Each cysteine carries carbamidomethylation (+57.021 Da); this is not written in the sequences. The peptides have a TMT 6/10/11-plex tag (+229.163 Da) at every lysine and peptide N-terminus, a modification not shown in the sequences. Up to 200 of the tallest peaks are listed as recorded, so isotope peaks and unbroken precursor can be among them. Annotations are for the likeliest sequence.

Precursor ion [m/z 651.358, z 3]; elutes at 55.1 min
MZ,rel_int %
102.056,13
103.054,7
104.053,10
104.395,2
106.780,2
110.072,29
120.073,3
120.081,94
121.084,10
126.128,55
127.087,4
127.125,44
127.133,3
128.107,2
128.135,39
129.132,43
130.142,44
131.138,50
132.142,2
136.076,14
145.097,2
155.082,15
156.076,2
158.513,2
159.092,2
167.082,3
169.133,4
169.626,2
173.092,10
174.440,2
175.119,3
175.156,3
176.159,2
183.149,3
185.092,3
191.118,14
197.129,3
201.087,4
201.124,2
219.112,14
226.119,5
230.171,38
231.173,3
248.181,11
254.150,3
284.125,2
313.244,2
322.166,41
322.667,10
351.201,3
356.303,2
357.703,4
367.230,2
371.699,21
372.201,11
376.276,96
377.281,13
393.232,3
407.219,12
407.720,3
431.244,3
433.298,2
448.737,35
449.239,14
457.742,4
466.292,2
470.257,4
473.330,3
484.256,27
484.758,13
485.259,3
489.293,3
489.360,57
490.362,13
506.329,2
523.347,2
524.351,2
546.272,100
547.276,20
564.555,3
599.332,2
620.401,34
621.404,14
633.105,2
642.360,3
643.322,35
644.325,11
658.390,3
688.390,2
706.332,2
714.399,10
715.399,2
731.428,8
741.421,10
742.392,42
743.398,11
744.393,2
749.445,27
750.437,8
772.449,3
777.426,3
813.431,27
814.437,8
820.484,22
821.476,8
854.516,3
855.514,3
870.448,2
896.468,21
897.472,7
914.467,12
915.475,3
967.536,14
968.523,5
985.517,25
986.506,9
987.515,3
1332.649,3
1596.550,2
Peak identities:
102.056	Imm-E
104.053	Imm-M
120.081	Imm-F
121.084	Imm-F 13C
126.128	reporter
127.125	reporter
127.133	reporter
128.135	reporter
129.132	reporter
130.142	reporter
131.138	reporter
132.142	reporter 13C
145.097	int. AT-28
155.082	int. AT-18
169.133	int. PV-28
173.092	int. AT
191.118	int. AF-28
197.129	int. PV
201.087	int. AE
219.112	int. AF
230.171	whole tag
231.173	whole tag 13C
376.276	y1
377.281	y1 13C
431.244	b2
489.360	y2
490.362	y2 13C
546.272	b3
547.276	b3 13C
620.401	y3
621.404	y3 13C
643.322	b4
644.325	b4 13C
714.399	a5
715.399	a5 13C
731.428	y4-18
742.392	b5
743.398	b5 13C
749.445	y4
813.431	b6
814.437	b6 13C
820.484	y5
896.468	b7-18
897.472	b7-18 13C
914.467	b7
915.475	b7 13C
967.536	y6
985.517	b8
1332.649	b11
Possible identities:
1. SNDPVATAFAEMLK - confident
Molecular formula: C81[13C]8H144N18[15N]2O26S; Calculated mass: 1951.0490 Da; Explained intensity: 73%; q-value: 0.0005; From protein: Tropomodulin-3 (TMOD3, Q9NYL9); Location: 239-252; Precursor neutral mass: 1951.052 Da; Order taken from the database: S1-N2

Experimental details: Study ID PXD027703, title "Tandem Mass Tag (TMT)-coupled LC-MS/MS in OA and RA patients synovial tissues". The sample material stems from Homo sapiens. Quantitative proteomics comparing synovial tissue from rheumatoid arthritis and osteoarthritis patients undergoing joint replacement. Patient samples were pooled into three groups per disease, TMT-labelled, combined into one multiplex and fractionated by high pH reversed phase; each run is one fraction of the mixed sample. Conditions of this sample: run type: fraction series; material: synovial tissue; mixed groups: rheumatoid arthritis pools and osteoarthritis pools; extract: high pH reversed-phase peptide fraction. Proteins were cut into peptides with trypsin. Instrument and fragmentation method: Q Exactive, HCD.